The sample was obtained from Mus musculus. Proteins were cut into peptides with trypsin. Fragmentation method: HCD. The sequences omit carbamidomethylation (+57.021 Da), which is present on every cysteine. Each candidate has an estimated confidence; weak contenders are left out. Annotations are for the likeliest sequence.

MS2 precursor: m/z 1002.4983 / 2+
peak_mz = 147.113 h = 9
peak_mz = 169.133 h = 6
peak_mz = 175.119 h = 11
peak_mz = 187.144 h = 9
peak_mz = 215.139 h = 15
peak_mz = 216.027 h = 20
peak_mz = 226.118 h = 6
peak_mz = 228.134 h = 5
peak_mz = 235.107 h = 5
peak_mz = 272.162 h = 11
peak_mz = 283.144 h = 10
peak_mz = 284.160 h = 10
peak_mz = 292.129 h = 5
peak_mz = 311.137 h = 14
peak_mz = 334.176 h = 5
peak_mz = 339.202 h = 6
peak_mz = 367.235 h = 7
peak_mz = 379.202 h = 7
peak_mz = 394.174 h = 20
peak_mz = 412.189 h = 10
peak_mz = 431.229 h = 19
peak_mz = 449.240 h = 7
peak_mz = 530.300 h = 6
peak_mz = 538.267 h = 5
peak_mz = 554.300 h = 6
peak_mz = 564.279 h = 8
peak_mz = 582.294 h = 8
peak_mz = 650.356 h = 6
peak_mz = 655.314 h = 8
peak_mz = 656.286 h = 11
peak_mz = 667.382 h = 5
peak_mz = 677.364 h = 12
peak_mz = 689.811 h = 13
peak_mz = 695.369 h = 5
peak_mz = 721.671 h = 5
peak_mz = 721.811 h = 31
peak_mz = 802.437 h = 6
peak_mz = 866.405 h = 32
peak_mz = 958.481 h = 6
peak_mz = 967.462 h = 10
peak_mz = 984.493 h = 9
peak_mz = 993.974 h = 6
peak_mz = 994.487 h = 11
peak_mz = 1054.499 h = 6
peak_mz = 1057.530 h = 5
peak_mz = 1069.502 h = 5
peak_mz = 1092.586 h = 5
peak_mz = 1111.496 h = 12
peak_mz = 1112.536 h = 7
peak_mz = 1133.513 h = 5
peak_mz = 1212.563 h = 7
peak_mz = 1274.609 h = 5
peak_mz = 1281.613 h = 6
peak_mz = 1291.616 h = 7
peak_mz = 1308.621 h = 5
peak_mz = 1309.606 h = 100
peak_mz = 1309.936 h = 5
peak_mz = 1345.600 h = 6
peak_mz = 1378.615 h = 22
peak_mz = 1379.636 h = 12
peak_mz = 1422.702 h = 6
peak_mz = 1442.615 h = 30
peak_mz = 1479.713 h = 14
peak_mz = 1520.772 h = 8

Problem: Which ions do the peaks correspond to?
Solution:
y1 147.113
TL-CO internal 187.144
TL internal 215.139
TLG internal 272.162
a2 283.144
b2 311.137
b3-H2O 394.174
b3 412.189
a5 554.300
b5-H2O 564.279
b5 582.294
y12++ 655.314
a6 667.382
b6-H2O 677.364
b6 695.369
y7 866.405
y8 967.462
parent-NH3++ 993.974
y9 1054.499
y10 1111.496
y11 1212.563
y12-H2O 1291.616
y12 1309.606
y13 1422.702
y14 1479.713

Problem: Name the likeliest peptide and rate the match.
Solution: YFTLGLPTGSTPLGCYQ(+0.98)K, highly likely, 85%; none of these, less likely, 15%

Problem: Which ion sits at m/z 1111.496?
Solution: Identity of m/z 1111.496: y10 - the last 10 residues (GSTPLGCYQK), charge 1+.

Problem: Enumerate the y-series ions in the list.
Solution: y1, y7, y8, y9, y10, y11, y12, y13 and y14.

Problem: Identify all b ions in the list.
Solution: b2, b3, b5 and b6.

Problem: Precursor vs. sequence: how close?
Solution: The error is +5.5 ppm, given a calculated m/z of 1002.4928.